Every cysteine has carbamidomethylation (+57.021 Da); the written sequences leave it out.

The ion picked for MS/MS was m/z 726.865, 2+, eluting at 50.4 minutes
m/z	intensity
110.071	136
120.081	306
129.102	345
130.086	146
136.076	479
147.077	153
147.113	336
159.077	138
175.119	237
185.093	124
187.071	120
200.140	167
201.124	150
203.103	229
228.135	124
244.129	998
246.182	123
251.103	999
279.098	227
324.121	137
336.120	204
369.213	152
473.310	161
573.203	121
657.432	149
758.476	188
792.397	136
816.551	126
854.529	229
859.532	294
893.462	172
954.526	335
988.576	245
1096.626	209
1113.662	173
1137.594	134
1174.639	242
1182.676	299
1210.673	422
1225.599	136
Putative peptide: DYGEETTALNIVK, confident
Theoretical neutral mass: 1451.7144 Da
Fragment matches:
  147.11 y1
  246.18 y2
  473.31 y4
  657.43 y6
  758.48 y7
  859.53 y8
  988.58 y9
  1174.64 y11
  279.10 b2
  336.12 b3
  129.10 y1-H2O
  130.09 y1-NH3
  251.10 a2
  136.08 imm Y

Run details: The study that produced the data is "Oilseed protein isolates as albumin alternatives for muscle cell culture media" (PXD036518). Recorded for this sample: organism: Brassica napus; material: rapeseed protein isolate; extract: alkaline extraction, acid precipitation, soluble at pH 7.2, ultrafiltration 3 kDa. The digestion used trypsin. Fragmentation by HCD; spectra measured on Orbitrap Exploris 480.